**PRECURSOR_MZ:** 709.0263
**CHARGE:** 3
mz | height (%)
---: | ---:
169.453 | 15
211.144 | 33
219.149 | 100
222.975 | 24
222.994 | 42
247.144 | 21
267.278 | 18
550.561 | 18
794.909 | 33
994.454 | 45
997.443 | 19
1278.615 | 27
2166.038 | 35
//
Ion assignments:
211.144  int(PL)
219.149  a2
247.144  b2
994.454  y8
1278.615  y11
Match: VFQYPLVNAVC[Carbamidomethyl]HNGHELK
Conf.: low, 60%
Observed mass: 2124.057 Da

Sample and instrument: Taxon: Nitrososphaera viennensis EN76. Proteolysis was carried out with trypsin. The spectra were recorded on Q Exactive Plus. Multiply charged fragments may be listed at their singly charged m/z, since the data were charge-deconvoluted.